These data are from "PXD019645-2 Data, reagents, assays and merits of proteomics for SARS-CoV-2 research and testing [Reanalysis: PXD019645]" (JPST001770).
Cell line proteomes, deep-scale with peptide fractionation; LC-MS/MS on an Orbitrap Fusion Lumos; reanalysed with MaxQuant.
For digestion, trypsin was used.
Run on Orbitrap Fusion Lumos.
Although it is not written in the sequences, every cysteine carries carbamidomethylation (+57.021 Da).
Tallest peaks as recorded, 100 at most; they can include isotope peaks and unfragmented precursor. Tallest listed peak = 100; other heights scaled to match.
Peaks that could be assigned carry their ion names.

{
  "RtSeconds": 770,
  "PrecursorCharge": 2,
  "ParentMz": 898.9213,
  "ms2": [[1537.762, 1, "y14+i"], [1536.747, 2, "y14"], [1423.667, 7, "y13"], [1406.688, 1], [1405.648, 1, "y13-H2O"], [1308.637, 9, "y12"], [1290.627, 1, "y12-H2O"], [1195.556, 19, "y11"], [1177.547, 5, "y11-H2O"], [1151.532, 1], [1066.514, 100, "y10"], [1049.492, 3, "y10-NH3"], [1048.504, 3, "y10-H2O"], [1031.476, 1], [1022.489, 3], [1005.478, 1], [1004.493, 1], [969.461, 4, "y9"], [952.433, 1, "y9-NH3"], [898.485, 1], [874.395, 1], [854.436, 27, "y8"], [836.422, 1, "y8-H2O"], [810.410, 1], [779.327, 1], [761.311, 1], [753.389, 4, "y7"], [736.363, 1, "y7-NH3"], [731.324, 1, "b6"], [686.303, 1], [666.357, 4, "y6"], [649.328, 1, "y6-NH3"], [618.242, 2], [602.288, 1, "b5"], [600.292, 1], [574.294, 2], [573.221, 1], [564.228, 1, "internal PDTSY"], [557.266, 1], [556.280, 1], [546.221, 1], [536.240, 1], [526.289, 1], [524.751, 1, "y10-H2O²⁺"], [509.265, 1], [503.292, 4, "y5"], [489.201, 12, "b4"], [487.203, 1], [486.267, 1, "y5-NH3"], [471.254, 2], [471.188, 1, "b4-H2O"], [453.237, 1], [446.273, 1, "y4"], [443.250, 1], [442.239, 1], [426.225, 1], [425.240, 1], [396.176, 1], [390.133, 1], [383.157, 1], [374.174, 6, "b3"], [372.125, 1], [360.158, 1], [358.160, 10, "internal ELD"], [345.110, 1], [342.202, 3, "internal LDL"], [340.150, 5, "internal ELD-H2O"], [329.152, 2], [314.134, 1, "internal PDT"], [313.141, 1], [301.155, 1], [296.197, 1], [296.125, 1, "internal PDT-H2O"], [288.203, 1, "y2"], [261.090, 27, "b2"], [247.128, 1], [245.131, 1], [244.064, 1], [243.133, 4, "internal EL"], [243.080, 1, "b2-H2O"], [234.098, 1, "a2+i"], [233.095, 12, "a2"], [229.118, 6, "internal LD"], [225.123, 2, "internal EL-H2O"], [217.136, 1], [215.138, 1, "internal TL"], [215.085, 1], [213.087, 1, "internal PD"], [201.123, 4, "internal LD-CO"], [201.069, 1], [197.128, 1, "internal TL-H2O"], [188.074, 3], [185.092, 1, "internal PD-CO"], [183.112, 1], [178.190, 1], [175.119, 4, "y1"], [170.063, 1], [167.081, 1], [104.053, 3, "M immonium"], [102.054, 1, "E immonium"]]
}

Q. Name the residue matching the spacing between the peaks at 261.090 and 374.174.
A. Spacing 113.084 -> leucine or isoleucine (L/I), residue mass 113.084.

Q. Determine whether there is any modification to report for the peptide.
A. No, none to report.

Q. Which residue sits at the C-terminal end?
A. Arginine (R)

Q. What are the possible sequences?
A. MELDLEPDTSYGGTLR
Probability correct: 99%

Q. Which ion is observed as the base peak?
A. The peak at m/z 1066.514 is the ion y10, which here means the last 10 residues (PDTSYGGTLR), charge 1+.

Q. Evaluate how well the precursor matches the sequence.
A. Error -1.0 ppm vs. calculated m/z 898.9222.

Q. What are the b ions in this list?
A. b2, b3, b4, b5 and b6.